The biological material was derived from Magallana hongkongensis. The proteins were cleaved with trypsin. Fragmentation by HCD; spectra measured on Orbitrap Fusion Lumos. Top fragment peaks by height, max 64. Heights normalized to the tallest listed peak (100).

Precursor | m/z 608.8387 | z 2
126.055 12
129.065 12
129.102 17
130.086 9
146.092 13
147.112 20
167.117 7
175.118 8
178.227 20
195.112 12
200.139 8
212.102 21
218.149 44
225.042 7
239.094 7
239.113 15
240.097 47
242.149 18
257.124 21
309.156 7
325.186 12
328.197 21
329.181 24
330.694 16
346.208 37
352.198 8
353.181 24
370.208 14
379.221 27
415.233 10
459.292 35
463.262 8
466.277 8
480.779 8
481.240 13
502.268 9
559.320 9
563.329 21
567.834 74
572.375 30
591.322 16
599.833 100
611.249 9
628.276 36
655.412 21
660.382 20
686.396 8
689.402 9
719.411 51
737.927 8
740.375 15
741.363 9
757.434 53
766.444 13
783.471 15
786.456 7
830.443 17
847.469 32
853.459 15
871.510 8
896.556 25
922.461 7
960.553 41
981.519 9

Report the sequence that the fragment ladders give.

The precursor, m/z 608.8387 with charge state 2+, has neutral mass 1215.663 Da.

Reading the y ions from the C-terminus, with water plus a proton (19.018) as the start:
y1 147.112: +128.094 = K
y2 218.149: +71.037 = A
y3 346.208: +128.059 = Q
y4 459.292: +113.084 = L/I
y5 572.375: +113.083 = L/I
y6 719.411: +147.036 = M(+15.99)
y7 847.469: +128.058 = Q
y8 960.553: +113.084 = L/I
Mass difference, last y ion to MH+: 256.12 = maybe Q + Q

b ions in order from the N-terminus, measured from a proton (1.007):
b2 257.124: +256.117 = maybe Q + Q
b3 370.208: +113.084 = L/I

These steps get as far as (256.117 Da)LQM[+15.9949]LLQAK, leaving the gaps open. Each L may be isoleucine.

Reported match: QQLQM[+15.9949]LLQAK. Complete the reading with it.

256.117 Da is QQ, whose residues add up to 256.117.
Total: 1215.665 Da calculated, 1215.663 Da from the precursor.

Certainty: 99%
Fragment matches: 129.10 is y1-H2O | 130.09 is y1-NH3 | 147.11 is y1 | 200.14 is y2-H2O | 218.15 is y2 | 239.11 is b2-H2O | 240.10 is b2-NH3 | 242.15 is internal-QL | 257.12 is b2 | 328.20 is y3-H2O | 329.18 is y3-NH3 | 346.21 is y3 | 352.20 is b3-H2O | 353.18 is b3-NH3 | 370.21 is b3 | 459.29 is y4 | 480.78 is y8++ | 481.24 is b4-NH3 | 502.27 is internal-LQM[+15.9949]L | 572.38 is y5 | 599.83 is parent-H2O++ | 628.28 is b5-NH3 | 655.41 is y6-CH4SO | 719.41 is y6 | 740.38 is b6-H2O | 741.36 is b6-NH3 | 783.47 is y7-CH4SO | 830.44 is y7-NH3 | 847.47 is y7 | 853.46 is b7-H2O | 896.56 is y8-CH4SO | 960.55 is y8 | 981.52 is b8-H2O